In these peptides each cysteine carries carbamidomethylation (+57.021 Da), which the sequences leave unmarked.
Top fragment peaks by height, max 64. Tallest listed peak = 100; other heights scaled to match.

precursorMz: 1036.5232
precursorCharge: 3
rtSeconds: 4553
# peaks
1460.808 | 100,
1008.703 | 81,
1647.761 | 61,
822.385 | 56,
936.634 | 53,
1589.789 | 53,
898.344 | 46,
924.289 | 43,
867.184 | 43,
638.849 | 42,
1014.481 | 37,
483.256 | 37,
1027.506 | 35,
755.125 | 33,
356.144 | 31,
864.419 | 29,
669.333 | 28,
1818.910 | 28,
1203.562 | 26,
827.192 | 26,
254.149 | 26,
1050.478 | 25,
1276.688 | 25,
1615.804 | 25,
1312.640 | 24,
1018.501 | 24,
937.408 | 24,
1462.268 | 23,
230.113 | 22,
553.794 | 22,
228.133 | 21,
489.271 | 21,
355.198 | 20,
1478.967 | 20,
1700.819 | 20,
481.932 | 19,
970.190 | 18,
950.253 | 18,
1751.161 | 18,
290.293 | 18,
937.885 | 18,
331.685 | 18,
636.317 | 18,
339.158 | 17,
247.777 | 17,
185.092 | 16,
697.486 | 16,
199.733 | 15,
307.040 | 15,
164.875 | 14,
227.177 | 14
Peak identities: 822.385 = y7, 937.408 = y8 +D, 1647.761 = y14, 489.271 = b10^2, 553.794 = b11^2 +E, 1276.688 = b13 +VA, 638.849 = b13^2, 1460.808 = b15 +LA, 356.144 = internal PEE
Sequences that fit:
1) KGPAPELQGVEVALAPEELELDPMAM[Oxidation]TQK (0.25)
2) KGPAPELQGVEVALAPEELELDPM[Oxidation]AMTQK (0.10)
3) other (0.65)
Too few site-determining ions to place the modification firmly.

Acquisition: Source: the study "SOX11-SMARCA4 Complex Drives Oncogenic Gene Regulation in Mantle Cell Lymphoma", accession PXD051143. Source organism: Homo sapiens. Sample conditions: strain: JVM2; material: nuclear protein extract; genotype: BioID2 only (control); treatment: doxycycline 0.1 ug/mL and biotin 50 uM; time: 24 h; extract: streptavidin pull-down of biotinylated proteins. The peptides result from digestion with trypsin. Fragmentation by HCD; spectra measured on Orbitrap Fusion Lumos.